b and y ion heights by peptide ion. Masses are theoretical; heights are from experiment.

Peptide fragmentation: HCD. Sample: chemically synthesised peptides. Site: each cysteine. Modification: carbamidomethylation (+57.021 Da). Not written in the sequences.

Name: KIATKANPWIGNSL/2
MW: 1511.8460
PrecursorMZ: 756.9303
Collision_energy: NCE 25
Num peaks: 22
219.1339 43 y2
242.1863 25 b2
313.2234 15 b3
333.1768 11 y3
390.1983 31 y4
414.2711 13 b4
503.2824 62 y5
505.7927 37 b9(2+)
542.3661 15 b5
562.3348 95 b10(2+)
590.8455 12 b11(2+)
613.4032 22 b6
647.8669 74 b12(2+)
691.3830 99 b13(2+)
727.4461 79 b7
786.4145 89 y7
900.4574 12 y8
1010.5782 51 b9
1123.6622 100 b10
1180.6837 13 b11
1200.6372 18 y11
1271.6743 42 y12

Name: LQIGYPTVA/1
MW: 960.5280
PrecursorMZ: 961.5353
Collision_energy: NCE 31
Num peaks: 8
189.1234 11 y2
242.1499 69 b2
290.1711 8 y3
355.2340 8 b3
387.2238 100 y4
412.2554 17 b4
550.2871 13 y5
575.3188 9 b5

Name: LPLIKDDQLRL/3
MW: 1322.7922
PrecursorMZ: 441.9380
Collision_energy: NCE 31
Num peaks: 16
132.1019 14 y1
211.1441 65 b2
288.2030 10 y2
324.2282 12 b3
398.2342 4 b7(2+)
401.2871 16 y3
444.2509 67 y7(2+)
500.7929 78 y8(2+)
529.3456 27 y4
557.3350 78 y9(2+)
605.8613 100 y10(2+)
644.3726 18 y5
759.3995 53 y6
887.4945 55 y7
1000.5786 24 y8
1113.6626 6 y9

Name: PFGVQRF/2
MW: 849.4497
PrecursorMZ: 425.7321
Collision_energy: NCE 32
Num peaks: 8
166.0863 11 y1
245.1284 6 b2
302.1499 5 b3
322.1874 3 y2
450.2459 7 y3
549.3143 4 y4
606.3358 100 y5
753.4042 91 y6

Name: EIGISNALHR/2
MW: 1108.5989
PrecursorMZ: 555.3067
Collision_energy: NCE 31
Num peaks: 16
175.1190 13 y1
243.1339 10 b2
300.1554 15 b3
312.1779 14 y2
349.1906 9 y6(2+)
405.7327 4 y7(2+)
413.2395 1 b4
425.2619 9 y3
434.2434 20 y8(2+)
490.7854 6 y9(2+)
496.2990 10 y4
610.3420 18 y5
697.3740 100 y6
810.4581 9 y7
867.4796 83 y8
935.4945 1 b9